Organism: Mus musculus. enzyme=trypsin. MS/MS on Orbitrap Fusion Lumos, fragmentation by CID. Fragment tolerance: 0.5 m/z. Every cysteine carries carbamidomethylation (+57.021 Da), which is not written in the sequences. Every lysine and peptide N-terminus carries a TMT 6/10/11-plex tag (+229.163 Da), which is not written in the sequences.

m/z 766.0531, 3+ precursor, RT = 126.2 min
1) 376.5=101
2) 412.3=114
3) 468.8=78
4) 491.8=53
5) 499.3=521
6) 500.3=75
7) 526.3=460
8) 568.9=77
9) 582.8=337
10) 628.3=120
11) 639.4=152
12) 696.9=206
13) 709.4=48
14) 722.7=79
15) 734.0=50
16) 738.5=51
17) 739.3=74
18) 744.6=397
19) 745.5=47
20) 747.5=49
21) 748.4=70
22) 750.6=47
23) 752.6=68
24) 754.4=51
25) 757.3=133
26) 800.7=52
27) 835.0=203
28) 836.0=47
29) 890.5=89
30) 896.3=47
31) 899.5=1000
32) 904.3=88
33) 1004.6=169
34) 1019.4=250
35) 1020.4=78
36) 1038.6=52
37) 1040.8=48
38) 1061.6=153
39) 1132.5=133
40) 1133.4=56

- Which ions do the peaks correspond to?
  376.5 = b(4)^2, 412.3 = b(5)^2, 468.8 = b(6)^2, 499.3 = y(4), 500.3 = y(4) iso1, 526.3 = b(7)^2, 582.8 = b(8)^2, 628.3 = y(5), 639.4 = b(9)^2, 696.9 = b(10)^2, 739.3 = y(6)-18, 757.3 = y(6), 835.0 = b(12)^2, 890.5 = b(13)-18^2, 899.5 = b(13)^2, 904.3 = y(7), 1004.6 = b(15)^2, 1019.4 = y(8), 1020.4 = y(8) iso1, 1061.6 = b(16)^2, 1132.5 = y(9), 1133.4 = y(9) iso1

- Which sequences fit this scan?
  EHQQALDILDM(ox)EEPINR (confidence 99%)

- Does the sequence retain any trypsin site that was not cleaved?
  It has none.